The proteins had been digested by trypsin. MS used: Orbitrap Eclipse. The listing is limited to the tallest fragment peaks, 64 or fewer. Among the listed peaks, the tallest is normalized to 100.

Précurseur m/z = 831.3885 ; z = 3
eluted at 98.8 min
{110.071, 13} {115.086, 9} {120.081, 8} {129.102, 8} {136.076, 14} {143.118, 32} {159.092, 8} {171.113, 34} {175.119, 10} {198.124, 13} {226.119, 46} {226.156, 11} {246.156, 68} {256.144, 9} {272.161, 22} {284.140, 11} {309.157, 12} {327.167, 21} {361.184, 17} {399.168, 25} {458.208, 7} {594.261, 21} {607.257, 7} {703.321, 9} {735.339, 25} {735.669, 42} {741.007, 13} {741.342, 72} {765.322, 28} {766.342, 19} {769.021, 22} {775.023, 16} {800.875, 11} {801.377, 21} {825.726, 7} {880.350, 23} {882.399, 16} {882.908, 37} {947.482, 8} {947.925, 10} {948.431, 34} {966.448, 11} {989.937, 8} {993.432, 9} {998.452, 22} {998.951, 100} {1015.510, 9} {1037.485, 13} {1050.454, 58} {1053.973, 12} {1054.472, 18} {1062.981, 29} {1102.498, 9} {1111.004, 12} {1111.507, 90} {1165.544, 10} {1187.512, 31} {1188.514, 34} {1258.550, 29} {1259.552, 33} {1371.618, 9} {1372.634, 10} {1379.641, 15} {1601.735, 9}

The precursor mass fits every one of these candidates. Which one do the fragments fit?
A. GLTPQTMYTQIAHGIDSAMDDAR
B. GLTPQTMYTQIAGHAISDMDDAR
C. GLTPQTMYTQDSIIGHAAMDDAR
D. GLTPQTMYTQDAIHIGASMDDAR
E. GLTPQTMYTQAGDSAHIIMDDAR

Pick A, GLTPQTMYTQIAHGIDSAMDDAR.

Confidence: 0.99
Annotated peaks: [(110.071, "immonium H"), (136.076, "immonium Y"), (143.118, "a2"), (171.113, "b2"), (175.119, "y1"), (198.124, "int. PQ-28"), (226.119, "int. PQ"), (246.156, "y2"), (272.161, "b3"), (309.157, "int. TPQ-18"), (327.167, "int. TPQ"), (361.184, "y3"), (458.208, "int. PQTM"), (594.261, "y11^2+"), (607.257, "y5"), (741.007, "y20^3+"), (741.342, "y14-18^2+"), (765.322, "y7"), (800.875, "y15^2+"), (801.377, "y15^2+ M+1"), (880.350, "y8"), (882.399, "y16^2+"), (947.925, "y17^2+"), (989.937, "y18-17^2+"), (993.432, "y9"), (998.452, "y18^2+"), (1050.454, "y10"), (1053.973, "y19-17^2+"), (1054.472, "y19-17^2+ M+1"), (1102.498, "y20-17^2+"), (1111.004, "y20^2+"), (1187.512, "y11"), (1188.514, "y11 M+1"), (1258.550, "y12"), (1259.552, "y12 M+1")]